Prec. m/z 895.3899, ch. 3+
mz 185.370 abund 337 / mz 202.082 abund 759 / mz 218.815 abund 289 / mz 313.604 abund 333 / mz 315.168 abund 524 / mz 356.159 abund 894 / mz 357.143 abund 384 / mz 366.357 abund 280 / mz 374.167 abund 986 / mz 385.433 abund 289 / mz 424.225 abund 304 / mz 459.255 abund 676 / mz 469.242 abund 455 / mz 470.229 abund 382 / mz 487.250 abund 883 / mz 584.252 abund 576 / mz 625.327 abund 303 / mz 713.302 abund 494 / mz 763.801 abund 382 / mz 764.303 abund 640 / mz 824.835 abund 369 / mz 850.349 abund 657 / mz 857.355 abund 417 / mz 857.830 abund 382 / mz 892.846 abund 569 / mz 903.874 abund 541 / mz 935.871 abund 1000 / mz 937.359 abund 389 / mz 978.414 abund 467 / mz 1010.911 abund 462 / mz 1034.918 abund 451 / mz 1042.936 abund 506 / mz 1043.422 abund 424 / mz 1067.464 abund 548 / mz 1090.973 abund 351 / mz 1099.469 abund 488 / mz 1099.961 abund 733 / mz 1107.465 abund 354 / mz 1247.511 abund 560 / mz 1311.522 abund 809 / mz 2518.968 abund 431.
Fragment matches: 584.252 y4, 713.302 y5 +E, 357.143 y5^2+, 850.349 y6 +H, 978.414 y7 +Q, 1107.465 y8 +E, 1311.522 y10 +GM(ox), 763.801 y12^2+ +SQ, 935.871 y16^2+, 1042.936 y18^2+ +DV, 1099.469 y19^2+ +I, 374.167 b4, 487.250 b5 +I, 903.874 y16-CH4SO^2+, 1067.464 y19-CH4SO^2+, 1247.511 y22-H2O^2+, 356.159 b4-H2O, 469.242 b5-H2O, 470.229 b5-NH3, 459.255 a5, 202.082 int(SN), 315.168 int(SNI), 764.303 y12^2+ isotope, 1099.961 y19^2+ isotope
Likeliest peptide: TASNIIDVSAADSQGM(ox)EQHEYMDR
ID confidence: fairly high, 90%
PTMs: oxidation on M16 | Calculated mass: 2683.1490 Da | Bonds covered: 11 of 23 | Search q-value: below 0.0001 | Protein: Ragulator complex protein LAMTOR1 (Lamtor1, Q9CQ22) | Taxon: Mus musculus | Measured neutral mass: 2683.148 Da

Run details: This one is from Mus musculus. Enzymatic digestion was performed using trypsin. Measured on Orbitrap Exploris 480 (HCD).